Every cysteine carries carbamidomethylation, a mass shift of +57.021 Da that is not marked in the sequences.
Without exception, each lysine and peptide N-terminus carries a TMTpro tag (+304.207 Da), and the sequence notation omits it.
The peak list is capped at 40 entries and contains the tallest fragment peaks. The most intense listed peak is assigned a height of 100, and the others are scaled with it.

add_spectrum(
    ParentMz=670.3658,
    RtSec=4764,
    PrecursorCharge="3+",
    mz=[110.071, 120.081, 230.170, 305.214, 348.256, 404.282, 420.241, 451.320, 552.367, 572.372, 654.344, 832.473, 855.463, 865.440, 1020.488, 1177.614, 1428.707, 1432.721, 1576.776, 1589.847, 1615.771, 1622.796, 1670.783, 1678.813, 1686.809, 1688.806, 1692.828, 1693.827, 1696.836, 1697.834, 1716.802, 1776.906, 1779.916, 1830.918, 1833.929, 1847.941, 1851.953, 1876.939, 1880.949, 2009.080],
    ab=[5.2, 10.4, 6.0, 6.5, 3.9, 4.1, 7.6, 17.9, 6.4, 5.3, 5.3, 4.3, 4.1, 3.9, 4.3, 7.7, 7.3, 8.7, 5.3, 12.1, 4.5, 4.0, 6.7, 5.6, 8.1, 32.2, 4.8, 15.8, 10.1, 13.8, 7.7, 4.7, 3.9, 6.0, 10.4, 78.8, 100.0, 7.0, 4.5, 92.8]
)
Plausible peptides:
1. DVLAEFNEGGSLK with a sodium ion in place of a proton (+21.982 Da) (unlocalised)	25%
2. other	75%
Observed mass: 2008.076 Da
Ion assignments: {"y1": 451.320, "y8": 1177.614, "y12": 1589.847, "b1": 420.241, "b5": 832.473, "precursor": 2009.080, "imm. F": 120.081, "tag ion": 305.214}

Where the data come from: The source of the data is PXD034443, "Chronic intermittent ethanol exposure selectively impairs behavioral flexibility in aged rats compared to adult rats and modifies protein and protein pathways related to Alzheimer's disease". Species of origin: Rattus norvegicus. Conditions of this sample: material: hippocampus; time: aged (70 weeks old at start); tmt mix: ethanol gavage and water gavage rats; fraction: 23. The proteins underwent trypsin digestion. Tandem mass spectra were obtained on Q Exactive HF.